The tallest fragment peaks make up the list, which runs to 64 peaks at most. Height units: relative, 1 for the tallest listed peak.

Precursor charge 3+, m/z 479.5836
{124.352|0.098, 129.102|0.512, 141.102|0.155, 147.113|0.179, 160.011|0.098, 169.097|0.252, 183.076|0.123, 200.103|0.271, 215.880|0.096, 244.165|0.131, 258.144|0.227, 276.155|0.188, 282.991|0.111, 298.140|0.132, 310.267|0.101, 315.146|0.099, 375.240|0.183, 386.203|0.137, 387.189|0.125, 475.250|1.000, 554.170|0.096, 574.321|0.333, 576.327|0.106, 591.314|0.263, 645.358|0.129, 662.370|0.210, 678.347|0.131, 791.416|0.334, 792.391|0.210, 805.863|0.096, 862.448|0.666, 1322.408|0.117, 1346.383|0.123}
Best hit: KFVTDSNAVAQEK
Estimated confidence: 99%
Competing matches: none
Mods: none; Formula: C62H101N17O22; Theoretical neutral mass: 1435.7307 Da; Matched intensity: 55%; Bonds covered: 8 of 12; Measured neutral mass: 1435.729 Da; Residues the ladder does not order: K1-V3, T4-D5, A10-Q11
Matched peaks: y4 = 475.250, y1-H2O = 129.102, y5 = 574.321, int. AQ = 200.103, b5 = 591.314, y2-H2O = 258.144, b7 = 792.391, y2 = 276.155, b3 = 375.240, y1 = 147.113, y3-H2O = 386.203, b6 = 678.347, y6 = 645.358, y3-NH3 = 387.189

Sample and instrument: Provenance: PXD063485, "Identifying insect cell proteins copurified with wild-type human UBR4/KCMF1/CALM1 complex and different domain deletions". Sample: Trichoplusia ni. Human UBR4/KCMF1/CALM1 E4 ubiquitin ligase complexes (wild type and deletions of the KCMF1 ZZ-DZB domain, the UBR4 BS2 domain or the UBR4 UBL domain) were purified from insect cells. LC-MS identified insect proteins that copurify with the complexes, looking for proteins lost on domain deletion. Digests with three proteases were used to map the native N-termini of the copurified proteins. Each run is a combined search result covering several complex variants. Sample conditions: strain: High Five cells; material: purified recombinant human UBR4/KCMF1/CALM1 complex with copurified insect proteins; extract: HisTrap affinity and size-exclusion purification. Enzymatic digestion was performed using trypsin. Instrument: Orbitrap Exploris 480, HCD.